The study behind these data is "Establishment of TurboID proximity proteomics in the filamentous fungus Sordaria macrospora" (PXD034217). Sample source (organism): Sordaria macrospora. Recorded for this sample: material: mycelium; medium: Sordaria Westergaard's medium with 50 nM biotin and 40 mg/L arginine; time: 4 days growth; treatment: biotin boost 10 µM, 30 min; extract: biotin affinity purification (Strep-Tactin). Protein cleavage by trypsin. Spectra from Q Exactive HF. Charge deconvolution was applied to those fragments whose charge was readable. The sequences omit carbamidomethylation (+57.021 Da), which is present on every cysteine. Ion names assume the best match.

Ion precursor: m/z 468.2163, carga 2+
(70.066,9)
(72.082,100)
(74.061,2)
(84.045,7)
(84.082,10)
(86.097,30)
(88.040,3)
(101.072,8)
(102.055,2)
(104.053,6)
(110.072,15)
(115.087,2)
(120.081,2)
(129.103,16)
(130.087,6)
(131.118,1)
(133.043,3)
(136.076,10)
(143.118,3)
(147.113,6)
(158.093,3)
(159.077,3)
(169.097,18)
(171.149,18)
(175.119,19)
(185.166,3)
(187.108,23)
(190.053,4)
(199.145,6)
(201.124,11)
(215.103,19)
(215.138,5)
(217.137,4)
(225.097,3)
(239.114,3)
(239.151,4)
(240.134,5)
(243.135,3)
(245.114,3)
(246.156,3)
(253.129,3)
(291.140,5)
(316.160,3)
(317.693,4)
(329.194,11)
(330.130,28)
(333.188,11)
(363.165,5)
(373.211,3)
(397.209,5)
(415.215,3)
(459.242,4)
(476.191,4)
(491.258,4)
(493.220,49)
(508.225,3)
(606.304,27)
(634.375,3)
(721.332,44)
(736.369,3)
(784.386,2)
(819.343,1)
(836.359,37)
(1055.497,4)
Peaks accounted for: y1 = 175.119, y2 = 246.156, y3 = 333.188, y4 = 493.220, y5 = 606.304, y6 = 721.332, y7 = 836.359, b2 = 215.103, b3 = 330.130, y1-NH3 = 158.093, y3-NH3 = 316.160, y4-NH3 = 476.191, a2 = 187.108, internal SA = 159.077, V immonium = 72.082, L/I immonium = 86.097, D immonium = 88.040, C(cam) immonium = 133.043
Top hit: VDDICSAR (confident)
Mods: only the fixed ones
Elemental formula: C36H62N12O15S
Calculated monoisotopic mass: 934.4178 Da
Matched intensity: 61%
Bonds covered: 7 of 7
From protein: T-complex protein 1 subunit gamma (SMACR_02519, A0A8S8ZL63)
Residues: 518-525
Protein's organism: Sordaria macrospora